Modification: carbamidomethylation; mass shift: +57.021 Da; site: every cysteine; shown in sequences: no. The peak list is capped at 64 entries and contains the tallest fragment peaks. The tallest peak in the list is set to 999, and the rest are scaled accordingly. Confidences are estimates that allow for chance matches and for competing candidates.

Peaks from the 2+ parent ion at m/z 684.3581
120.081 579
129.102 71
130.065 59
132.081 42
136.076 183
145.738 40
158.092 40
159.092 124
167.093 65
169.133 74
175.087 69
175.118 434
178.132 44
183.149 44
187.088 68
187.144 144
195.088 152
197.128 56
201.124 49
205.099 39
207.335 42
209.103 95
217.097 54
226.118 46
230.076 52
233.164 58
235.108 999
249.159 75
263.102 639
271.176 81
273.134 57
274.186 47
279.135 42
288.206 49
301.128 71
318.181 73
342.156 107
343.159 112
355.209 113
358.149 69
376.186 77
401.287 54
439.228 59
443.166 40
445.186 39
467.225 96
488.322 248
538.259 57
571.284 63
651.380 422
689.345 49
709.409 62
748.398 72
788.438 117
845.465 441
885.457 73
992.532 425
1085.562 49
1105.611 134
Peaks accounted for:
ion	m/z
imm F	120.081
imm Y	136.076
y1-NH3	158.092
internal GH-CO	167.093
y1	175.118
internal GH	195.088
internal SI	201.124
internal FG	205.099
a2	235.108
b2	263.102
y2-NH3	271.176
internal HY-CO	273.134
y2	288.206
internal HY	301.128
internal LFG	318.181
internal FGH	342.156
internal GHY	358.149
b3	376.186
y3	401.287
internal GHYS	445.186
y4	488.322
y5	651.380
y6	788.438
y7	845.465
y8	992.532
y9	1105.611
Match: DFLFGHYSILR
Estimated probability: 0.99
Modifications: none
Calculated mass: 1366.7034 Da
Precursor mass error: -1.3 ppm
Bond coverage: 9 of 10
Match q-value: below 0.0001
Protein: Tyrosine--tRNA ligase (tyrS, B4EWL6)
Protein positions: 406-416
Measured neutral mass: 1366.702 Da

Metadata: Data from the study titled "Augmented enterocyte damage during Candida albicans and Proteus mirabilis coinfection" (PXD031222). Species in the dataset: Candida albicans and Proteus mirabilis HI4320. Experimental condition: strain: HI4320; medium: KBM cell culture medium; treatment: none (unconditioned medium); time: 5 h. The digestion used trypsin. Measurements were performed with Q Exactive HF as the instrument.